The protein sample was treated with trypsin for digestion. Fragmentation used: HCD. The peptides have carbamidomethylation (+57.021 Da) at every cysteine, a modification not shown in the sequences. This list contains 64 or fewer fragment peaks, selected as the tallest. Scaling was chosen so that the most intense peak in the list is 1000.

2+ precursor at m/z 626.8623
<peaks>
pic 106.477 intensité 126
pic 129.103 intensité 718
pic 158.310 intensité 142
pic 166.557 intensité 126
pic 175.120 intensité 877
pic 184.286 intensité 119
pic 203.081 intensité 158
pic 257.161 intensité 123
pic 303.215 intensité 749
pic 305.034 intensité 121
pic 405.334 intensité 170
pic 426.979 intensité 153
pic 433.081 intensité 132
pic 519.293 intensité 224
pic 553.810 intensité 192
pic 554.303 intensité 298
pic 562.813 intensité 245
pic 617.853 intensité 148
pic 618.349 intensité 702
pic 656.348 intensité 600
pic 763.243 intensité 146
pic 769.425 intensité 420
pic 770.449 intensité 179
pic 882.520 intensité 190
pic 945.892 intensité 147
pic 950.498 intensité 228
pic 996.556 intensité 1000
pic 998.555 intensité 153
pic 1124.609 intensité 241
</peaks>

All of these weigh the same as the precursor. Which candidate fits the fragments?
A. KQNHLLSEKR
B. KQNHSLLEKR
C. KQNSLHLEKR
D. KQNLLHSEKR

D
Matched ions (b and y): 9 for A, 8 for B, 8 for C and 11 for D.

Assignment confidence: almost certain
Assigned peaks: 175.120 y1, 257.161 b2, 303.215 y2, 519.293 y4, 553.810 y9-H2O 2+, 554.303 y9-NH3 2+, 562.813 y9 2+, 617.853 precursor-H2O 2+, 618.349 precursor-NH3 2+, 656.348 y5, 769.425 y6, 882.520 y7, 950.498 b8, 996.556 y8, 1124.609 y9